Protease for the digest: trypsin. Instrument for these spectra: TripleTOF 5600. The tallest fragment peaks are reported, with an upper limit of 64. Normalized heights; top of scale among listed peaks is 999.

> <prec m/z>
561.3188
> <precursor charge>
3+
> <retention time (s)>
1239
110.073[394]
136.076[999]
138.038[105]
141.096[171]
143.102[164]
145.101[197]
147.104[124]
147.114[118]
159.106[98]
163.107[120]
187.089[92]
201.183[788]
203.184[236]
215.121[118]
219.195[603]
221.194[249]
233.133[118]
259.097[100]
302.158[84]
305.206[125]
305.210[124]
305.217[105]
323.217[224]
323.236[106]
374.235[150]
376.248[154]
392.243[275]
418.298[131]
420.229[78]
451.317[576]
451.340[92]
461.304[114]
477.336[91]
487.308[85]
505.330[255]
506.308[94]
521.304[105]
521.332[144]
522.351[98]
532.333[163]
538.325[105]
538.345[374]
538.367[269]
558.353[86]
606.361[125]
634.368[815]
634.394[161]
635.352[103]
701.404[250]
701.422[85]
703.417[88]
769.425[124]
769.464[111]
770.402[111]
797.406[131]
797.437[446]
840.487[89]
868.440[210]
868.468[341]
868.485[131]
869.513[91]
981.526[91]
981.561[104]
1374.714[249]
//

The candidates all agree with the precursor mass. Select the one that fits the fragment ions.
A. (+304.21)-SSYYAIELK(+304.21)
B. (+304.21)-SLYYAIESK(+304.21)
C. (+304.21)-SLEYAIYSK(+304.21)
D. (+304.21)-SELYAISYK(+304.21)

Candidate C. The b and y ions that match come to 2 for A, 4 for B, 9 for C and 7 for D.

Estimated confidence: confident
Fragment matches:
136.076  imm Y
305.210  tag ion
392.243  b1
451.317  y1
477.336  a2
505.330  b2
521.332  y2-NH3
538.345  y2
634.368  b3
701.422  y3
797.437  b4
868.468  b5
981.561  b6